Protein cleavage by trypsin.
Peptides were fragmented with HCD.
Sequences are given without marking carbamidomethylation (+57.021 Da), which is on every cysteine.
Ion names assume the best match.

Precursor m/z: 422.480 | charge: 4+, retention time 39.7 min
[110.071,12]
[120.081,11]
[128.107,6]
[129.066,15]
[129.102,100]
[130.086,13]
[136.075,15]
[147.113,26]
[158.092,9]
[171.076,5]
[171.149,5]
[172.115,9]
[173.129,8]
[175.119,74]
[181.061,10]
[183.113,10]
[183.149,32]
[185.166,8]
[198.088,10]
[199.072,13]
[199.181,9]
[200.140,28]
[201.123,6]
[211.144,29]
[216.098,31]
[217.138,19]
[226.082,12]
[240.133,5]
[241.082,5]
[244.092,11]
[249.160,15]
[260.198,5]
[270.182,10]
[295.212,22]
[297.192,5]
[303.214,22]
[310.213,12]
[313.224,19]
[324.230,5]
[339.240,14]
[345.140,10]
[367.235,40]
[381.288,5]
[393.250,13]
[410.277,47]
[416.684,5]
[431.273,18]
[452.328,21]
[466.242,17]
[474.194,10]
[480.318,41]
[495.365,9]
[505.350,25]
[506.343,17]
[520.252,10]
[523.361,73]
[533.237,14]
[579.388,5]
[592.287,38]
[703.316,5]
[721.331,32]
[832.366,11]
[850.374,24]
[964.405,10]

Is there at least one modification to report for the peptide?
Yes: deamidation on Q12.

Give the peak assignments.
ion	m/z
y1	175.119
b5	523.361
b4	410.277
y4	592.287
y5	721.331
internal IP-CO	183.149
internal TN	216.098
internal IP	211.144
b2	200.140
b5-H2O	505.350
y6	850.374
b3-H2O	295.212
y2	303.214
b3	313.224
y8²⁺	533.237
internal KIP	339.240
b4-NH3	393.250
internal PLV	310.213
internal NE-H2O	226.082
internal NE	244.092
y6-H2O	832.366
y7-NH3²⁺	474.194
internal TNE	345.140
b2-NH3	183.113
internal TN-H2O	198.088
a5	495.365
y1-NH3	158.092
internal VT-CO	173.129
internal VT	201.123
y6-H2O²⁺	416.684
internal IPL	324.230
y5-H2O	703.316

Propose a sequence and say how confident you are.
{"AKIPLVTNEECQ(deam)KR": "fairly confident"}

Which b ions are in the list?
b2, b3, b4 and b5.